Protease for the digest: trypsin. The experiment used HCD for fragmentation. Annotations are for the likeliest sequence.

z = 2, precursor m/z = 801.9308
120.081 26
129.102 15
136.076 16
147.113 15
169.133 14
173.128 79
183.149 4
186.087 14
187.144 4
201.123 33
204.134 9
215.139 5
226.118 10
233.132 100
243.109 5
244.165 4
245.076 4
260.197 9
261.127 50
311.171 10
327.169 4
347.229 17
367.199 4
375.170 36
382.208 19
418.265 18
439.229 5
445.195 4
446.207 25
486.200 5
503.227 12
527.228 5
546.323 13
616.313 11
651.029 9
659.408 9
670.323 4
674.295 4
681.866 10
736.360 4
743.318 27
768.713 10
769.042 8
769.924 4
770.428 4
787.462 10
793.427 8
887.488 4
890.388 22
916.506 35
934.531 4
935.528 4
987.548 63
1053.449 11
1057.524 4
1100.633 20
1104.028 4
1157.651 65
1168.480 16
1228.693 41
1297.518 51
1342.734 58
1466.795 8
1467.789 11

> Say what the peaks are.
233.13 [a2] | 173.13 [SL-CO internal] | 1157.65 [y11] | 987.55 [y9] | 1342.73 [y13] | 261.13 [b2] | 1228.69 [y12] | 375.17 [b3] | 916.51 [y8] | 201.12 [SL internal] | 446.21 [b4] | 1100.63 [y10] | 382.21 [b4-CH4SO] | 418.27 [y4] | 347.23 [y3] | 129.10 [y1-H2O] | 147.11 [y1] | 186.09 [NA internal] | 546.32 [y5] | 503.23 [b5] | 616.31 [b6] | 787.46 [y7] | 311.17 [b3-CH4SO] | 659.41 [y6] | 260.20 [y2] | 486.20 [b5-NH3] | 439.23 [b5-CH4SO] | 243.11 [NAG internal] | 1057.52 [b10] | 670.32 [b7-NH3]

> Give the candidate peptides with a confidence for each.
M(ox)INAGLAEQLQASLK, 99%

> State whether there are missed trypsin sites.
No missed cleavages.

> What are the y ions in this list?
y1, y2, y3, y4, y5, y6, y7, y8, y9, y10, y11, y12 and y13.